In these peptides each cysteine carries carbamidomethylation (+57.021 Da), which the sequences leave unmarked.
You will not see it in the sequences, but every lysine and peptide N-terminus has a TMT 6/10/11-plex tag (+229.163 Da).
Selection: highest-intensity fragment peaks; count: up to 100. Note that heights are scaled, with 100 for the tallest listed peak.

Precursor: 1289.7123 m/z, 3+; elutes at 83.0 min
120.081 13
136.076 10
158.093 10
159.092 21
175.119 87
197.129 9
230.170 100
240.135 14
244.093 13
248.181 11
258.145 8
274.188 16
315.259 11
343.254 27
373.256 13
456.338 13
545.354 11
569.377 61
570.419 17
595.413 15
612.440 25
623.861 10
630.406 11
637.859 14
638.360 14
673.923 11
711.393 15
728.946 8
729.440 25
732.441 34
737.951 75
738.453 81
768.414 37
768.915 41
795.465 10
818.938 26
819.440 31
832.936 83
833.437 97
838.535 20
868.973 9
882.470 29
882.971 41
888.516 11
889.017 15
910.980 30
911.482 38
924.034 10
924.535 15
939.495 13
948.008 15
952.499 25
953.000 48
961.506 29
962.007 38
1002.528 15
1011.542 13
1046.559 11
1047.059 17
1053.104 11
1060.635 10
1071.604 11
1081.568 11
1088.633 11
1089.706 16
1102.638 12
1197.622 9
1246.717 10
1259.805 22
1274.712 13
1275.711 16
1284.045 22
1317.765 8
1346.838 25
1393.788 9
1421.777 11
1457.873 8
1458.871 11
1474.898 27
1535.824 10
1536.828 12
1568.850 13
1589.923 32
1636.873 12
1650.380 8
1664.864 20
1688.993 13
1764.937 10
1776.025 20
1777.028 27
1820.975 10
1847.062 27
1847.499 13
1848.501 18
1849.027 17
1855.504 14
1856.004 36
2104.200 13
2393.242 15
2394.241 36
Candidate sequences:
1. ILRPESYWFNEVGTVASVDQSGIKYPVVVR (prob. 99%)
Modified residues: only the fixed ones | Molecular formula: C173[13C]8H282N42[15N]2O49 | Precursor error: +0.4 ppm | Explained intensity: 85% | Bonds covered: 25 of 29 | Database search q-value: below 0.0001 | From protein: Photosystem I reaction center subunit IV (psaE, Q31NL7) | Residues: 11-40 | Organism: Synechococcus elongatus | Precursor neutral mass: 3866.115 Da | Residues the ladder does not order: P4-E5, S6-Y7, G22-I23, P26-V27
Explained peaks: {"120.081": "F immonium", "136.076": "Y immonium", "158.093": "y1-NH3", "159.092": "W immonium", "175.119": "y1", "197.129": "int. PV", "230.170": "intact tag", "240.135": "int. VGT-H2O", "244.093": "int. NE", "258.145": "int. VGT", "274.188": "y2", "315.259": "a1", "343.254": "b1", "373.256": "y3", "456.338": "b2", "545.354": "y7 2+", "569.377": "y5", "595.413": "b3-NH3", "612.440": "b3", "630.406": "y9 2+", "637.859": "b8 2+", "638.360": "b8 2+ 13C", "673.923": "y10 2+", "711.393": "b9 2+", "728.946": "y11-H2O 2+", "729.440": "y11-NH3 2+", "732.441": "y6", "737.951": "y11 2+", "738.453": "y11 2+ 13C", "768.414": "b10 2+", "768.915": "b10 2+ 13C", "795.465": "y12 2+", "832.936": "b11 2+", "833.437": "b11 2+ 13C", "838.535": "b5", "882.470": "b12 2+", "882.971": "b12 2+ 13C", "888.516": "y14 2+", "889.017": "y14 2+ 13C", "910.980": "b13 2+", "911.482": "b13 2+ 13C", "924.034": "y15 2+", "924.535": "y15 2+ 13C", "952.499": "b14-H2O 2+", "953.000": "b14-NH3 2+", "961.506": "b14 2+", "962.007": "b14 2+ 13C", "1002.528": "b15-NH3 2+", "1046.559": "b16 2+", "1047.059": "b16 2+ 13C", "1060.635": "a7", "1071.604": "b7-NH3", "1081.568": "b17-NH3 2+", "1088.633": "b7", "1089.706": "y7", "1246.717": "a8", "1259.805": "y9", "1274.712": "b8", "1275.711": "b8 13C", "1284.045": "precursor-NH3 3+", "1346.838": "y10", "1393.788": "a9", "1421.777": "b9", "1457.873": "y11-NH3", "1458.871": "y11-NH3 13C", "1474.898": "y11", "1535.824": "b10", "1536.828": "b10 13C", "1589.923": "y12", "1636.873": "a11", "1664.864": "b11", "1688.993": "y13", "1776.025": "y14", "1777.028": "y14 13C", "1847.062": "y15", "2104.200": "y18", "2393.242": "b19", "2394.241": "b19 13C"}

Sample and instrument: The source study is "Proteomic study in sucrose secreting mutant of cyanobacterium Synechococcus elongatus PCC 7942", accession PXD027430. Biological source: Synechococcus elongatus PCC 7942 = FACHB-805. The peptides come from proteins digested with trypsin. MS instrument: Q Exactive HF.